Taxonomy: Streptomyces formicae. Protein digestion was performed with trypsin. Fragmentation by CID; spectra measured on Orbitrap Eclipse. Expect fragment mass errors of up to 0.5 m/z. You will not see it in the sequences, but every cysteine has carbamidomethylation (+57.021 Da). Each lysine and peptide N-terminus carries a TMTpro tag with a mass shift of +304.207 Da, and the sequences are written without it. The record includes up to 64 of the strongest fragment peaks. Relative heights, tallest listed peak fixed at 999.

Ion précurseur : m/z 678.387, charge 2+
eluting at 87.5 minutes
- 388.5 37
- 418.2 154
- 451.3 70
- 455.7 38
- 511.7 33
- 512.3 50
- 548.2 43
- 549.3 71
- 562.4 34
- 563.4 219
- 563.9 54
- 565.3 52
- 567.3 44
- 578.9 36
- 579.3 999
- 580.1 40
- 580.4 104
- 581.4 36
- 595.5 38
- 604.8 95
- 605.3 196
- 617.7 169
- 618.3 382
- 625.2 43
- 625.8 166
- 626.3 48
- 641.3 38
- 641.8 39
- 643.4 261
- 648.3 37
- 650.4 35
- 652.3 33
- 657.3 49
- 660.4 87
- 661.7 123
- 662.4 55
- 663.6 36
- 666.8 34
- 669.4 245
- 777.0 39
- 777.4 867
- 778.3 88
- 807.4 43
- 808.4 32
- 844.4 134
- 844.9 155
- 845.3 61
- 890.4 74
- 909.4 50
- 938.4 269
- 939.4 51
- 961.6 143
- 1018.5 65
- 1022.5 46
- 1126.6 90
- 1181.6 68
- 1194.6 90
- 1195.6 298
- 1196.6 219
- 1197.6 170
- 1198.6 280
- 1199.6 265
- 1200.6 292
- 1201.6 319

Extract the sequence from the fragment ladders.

The uncharged mass of the precursor at m/z 678.387 (2+) is 1354.759 Da.

y series, C-terminal residue first, counted from water plus a proton (19.018):
y(n) 579.3: +560.3 = a gap, perhaps K(+304.21) + Q
y(n) 807.4: +228.1 = a gap, perhaps D + L/I, or E + V, or M + P, or N + N
y(n) 938.4: +131.0 = M
Delta mass, final y ion to intact peptide (MH+): 417.4 = L/I with the terminal +304.21

The b series is read from the N-terminus and starts from a proton (1.007):
b1 418.2: +417.2 = L/I with the terminal +304.21
b2 549.3: +131.1 = M
b3 662.4: +113.1 = L/I
b4 777.4: +115.0 = D
b5 890.4: +113.0 = L/I
b6 961.6: +71.2 = A
b7 1018.5: +56.9 = G
b8 1181.6: +163.1 = Y
Last b ion to MH+ minus water: 156.2 = R

The matching sequence is LMLDIAGYR, which has a calculated mass of 1354.760 Da. The mass differences alone cannot distinguish L from I.

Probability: 99%
Annotation:
579.3 → y5+
777.4 → b4+
938.4 → y8+
669.4 → prec-H2O++
418.2 → b1+
961.6 → b6+
778.3 → b4+ isotope
890.4 → b5+
549.3 → b2+
1181.6 → b8+
1018.5 → b7+
662.4 → b3+
939.4 → y8+ isotope
807.4 → y7+